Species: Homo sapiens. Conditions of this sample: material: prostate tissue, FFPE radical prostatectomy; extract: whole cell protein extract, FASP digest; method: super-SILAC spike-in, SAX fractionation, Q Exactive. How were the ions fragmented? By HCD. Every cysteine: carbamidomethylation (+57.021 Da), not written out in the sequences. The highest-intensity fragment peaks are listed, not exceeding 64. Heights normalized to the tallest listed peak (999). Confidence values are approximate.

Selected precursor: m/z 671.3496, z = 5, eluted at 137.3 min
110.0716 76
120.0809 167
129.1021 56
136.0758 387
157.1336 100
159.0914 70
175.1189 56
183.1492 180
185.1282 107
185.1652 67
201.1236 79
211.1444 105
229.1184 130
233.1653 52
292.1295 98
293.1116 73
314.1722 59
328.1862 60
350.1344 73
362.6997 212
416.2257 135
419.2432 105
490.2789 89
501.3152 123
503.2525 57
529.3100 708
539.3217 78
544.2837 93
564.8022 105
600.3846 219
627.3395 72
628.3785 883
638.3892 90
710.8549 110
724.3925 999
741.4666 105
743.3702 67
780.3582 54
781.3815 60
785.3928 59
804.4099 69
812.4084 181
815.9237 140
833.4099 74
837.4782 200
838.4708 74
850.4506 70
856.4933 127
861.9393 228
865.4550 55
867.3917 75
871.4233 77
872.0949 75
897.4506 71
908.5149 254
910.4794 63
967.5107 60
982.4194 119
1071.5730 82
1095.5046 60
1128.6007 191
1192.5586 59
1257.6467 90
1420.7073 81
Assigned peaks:
y1	175.1189
y3	419.2432
y4	490.2789
y5	627.3395
y5++	314.1722
y6	724.3925
y6++	362.6997
y7	837.4782
y8	908.5149
y9	1071.5730
y10	1128.6007
y10++	564.8022
y11	1257.6467
y12	1420.7073
y12++	710.8549
y14++	815.9237
y14+++	544.2837
y15++	865.4550
y24+++	871.4233
b4	416.2257
b5	529.3100
b6	628.3785
b7	741.4666
b8	856.4933
b16++	812.4084
b17++	861.9393
b8-H2O	838.4708
a5	501.3152
a6	600.3846
internal-AL-CO	157.1336
internal-PI-CO	183.1492
internal-AL	185.1282
internal-VT	201.1236
internal-PI	211.1444
internal-LD	229.1184
internal-GYA	292.1295
internal-YE	293.1116
internal-VLD	328.1862
internal-YEG	350.1344
internal-PIYE	503.2525
imm(H)	110.0716
imm(Y)	136.0758
Sequences that fit:
* RTTGIVLDSGDGVTHNVPIYEGYALPHAIMR, 99%
Monoisotopic mass: 3351.7034 Da
Precursor error: +2.4 ppm
Share of listed intensity explained: 82%
Bonds covered: 18 of 30
Order not shown by the fragments: R1-G4, S9-N16, P18-I19, I29-M30